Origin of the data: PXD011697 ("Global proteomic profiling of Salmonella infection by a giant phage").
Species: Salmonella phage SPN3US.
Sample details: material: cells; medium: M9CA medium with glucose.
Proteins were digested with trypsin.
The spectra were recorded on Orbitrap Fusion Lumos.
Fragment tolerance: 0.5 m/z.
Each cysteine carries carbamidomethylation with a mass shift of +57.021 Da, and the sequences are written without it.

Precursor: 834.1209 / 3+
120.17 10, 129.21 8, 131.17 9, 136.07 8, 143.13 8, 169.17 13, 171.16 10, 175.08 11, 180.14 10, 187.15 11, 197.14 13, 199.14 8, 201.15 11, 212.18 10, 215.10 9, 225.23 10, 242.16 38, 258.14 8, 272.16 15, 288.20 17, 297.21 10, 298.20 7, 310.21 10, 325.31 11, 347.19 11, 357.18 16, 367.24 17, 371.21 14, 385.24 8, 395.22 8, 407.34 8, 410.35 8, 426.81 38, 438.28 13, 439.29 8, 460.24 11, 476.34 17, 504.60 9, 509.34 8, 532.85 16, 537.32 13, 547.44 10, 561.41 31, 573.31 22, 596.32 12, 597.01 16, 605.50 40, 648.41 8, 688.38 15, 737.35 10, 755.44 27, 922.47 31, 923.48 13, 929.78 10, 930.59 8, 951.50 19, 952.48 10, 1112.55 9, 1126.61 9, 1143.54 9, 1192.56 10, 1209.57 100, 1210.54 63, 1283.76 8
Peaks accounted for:
y1 +R	175.08
y3 +AT	347.19
y4 +I	460.24
y5 +L	573.31
y6 +D	688.38
y8 +SF	922.47
y9 +W[+3.9949]	1112.55
y10 +P	1209.57
y10²⁺	605.50
b2 +LQ	242.16
b3 +E	371.21
b7	755.44
b8²⁺ +P	426.81
b9 +V	951.50
b11²⁺ +LG	561.41
b12²⁺ +A	597.01
y2-H2O	258.14
b7-H2O	737.35
b12 or y10-NH3	1192.56
imm(F)	120.17
y8 iso1	923.48
b9 iso1	952.48
y10 iso1	1210.54
Proposed peptide: LQESSPLPVLGAVPW[+3.9949]SFDLIATR [high]
Modifications: oxidation to kynurenine on W15
Molecular formula: C115H182N28O34
Theoretical neutral mass: 2499.3373 Da
Share of listed intensity explained: 56%
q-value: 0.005
Observed mass: 2499.341 Da
Residues the ladder does not order: L1-Q2, S4-L7, L10-G11, S16-F17, A21-T22